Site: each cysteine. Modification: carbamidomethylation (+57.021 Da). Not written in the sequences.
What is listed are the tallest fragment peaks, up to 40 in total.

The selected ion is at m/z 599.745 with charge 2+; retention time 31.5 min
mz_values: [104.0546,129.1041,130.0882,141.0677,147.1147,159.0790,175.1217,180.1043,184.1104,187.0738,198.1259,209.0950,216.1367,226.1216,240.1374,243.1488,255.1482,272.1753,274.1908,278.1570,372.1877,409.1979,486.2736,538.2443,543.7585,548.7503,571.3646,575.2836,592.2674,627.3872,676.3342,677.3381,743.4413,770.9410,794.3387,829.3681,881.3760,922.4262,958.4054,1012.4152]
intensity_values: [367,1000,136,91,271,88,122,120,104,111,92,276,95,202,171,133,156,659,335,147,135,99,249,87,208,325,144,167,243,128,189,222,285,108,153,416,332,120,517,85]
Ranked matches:
1. ADM(ox)SDDWNTK, 45%
2. ADMSDDW(ox)NTK, 15%
Measured neutral mass: 1197.475 Da
Annotated peaks under the best match: 147.1147: y1, 1012.4152: y8, 187.0738: b2, 130.0882: y1-NH3, 159.0790: a2, 104.0546: immonium M

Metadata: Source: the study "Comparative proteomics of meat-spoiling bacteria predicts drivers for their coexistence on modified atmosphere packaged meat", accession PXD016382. Recorded for this sample: material: bacterial cells; medium: meat simulation medium; time: exponential growth phase. The proteins had been digested by trypsin. These are HCD spectra acquired on Q Exactive HF-X.